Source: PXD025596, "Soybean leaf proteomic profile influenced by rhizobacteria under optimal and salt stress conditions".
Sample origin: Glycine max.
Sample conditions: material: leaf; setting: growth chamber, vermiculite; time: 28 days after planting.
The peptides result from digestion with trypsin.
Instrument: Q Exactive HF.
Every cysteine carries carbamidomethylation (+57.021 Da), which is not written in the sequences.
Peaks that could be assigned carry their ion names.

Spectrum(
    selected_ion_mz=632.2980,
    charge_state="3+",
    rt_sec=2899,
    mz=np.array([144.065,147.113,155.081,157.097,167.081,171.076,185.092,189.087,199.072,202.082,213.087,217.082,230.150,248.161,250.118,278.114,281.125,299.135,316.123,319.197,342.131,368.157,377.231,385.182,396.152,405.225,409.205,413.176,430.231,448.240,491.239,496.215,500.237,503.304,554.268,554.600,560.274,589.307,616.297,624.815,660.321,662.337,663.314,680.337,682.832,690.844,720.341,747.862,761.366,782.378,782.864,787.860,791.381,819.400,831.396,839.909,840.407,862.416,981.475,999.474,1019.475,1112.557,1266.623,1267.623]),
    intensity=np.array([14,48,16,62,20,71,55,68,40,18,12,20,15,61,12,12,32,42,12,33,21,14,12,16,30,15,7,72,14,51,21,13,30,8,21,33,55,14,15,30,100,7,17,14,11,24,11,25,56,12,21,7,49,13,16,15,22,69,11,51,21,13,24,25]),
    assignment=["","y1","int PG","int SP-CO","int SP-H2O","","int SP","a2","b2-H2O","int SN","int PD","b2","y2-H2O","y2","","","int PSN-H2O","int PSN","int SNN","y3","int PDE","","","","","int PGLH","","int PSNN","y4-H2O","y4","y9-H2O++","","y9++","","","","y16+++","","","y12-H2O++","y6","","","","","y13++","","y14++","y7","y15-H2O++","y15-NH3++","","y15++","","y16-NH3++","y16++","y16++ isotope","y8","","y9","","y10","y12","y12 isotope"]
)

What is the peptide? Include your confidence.
ESPSNNPGLHTTPDEATK
ID confidence: 99%
Could also be: none close